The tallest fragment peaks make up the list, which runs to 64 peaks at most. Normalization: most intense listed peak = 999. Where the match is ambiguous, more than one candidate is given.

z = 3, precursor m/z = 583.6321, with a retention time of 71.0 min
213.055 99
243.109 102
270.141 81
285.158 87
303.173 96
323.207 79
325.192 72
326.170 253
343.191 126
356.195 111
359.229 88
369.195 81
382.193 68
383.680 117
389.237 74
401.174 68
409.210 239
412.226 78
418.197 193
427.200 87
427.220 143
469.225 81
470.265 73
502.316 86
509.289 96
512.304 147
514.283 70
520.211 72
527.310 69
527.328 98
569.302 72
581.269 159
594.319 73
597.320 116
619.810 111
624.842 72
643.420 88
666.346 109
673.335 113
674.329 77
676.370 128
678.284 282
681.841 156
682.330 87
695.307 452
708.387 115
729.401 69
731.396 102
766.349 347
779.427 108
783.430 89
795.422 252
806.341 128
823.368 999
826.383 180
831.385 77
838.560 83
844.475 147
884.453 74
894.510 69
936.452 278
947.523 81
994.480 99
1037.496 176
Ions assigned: y2 +QR (303.173); y3 +D (418.197); y4 +Y (581.269); y5 +N (695.307); y6 +A (766.349); y6 2+ (383.680); y7 +G (823.368); y8 +L (936.452); y9 +T (1037.496); y12 2+ +PDI (681.841); y3-NH3 (401.174); y5-NH3 (678.284); y7-NH3 (806.341); y12-NH3 2+ (673.335); b3-H2O (270.141); b8-H2O (795.422); GAN internal (243.109); PDI internal (326.170); LGAN internal (356.195); PDIT internal (427.220); PDITLG internal (597.320)
Interpretation: SLSVPDITLGANYDQR
How sure: very strong
Modified residues: none
Chemical formula: C75H121N21O27
Calculated monoisotopic mass: 1747.8741 Da
Backbone bonds with an ion: 9 of 15
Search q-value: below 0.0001
Protein: Outer membrane protein, cobalt-zinc-cadmium efflux system (SAMN05444388_1216, A0A1M5VY65)
Residues the ladder does not order: S1-V4, P5-I7, Q15-R16

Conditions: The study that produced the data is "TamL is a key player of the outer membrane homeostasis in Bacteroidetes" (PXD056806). The sample was prepared from Flavobacterium johnsoniae. Sample details: medium: CYE medium. Proteins were cut into peptides with trypsin. Data were collected on timsTOF Pro.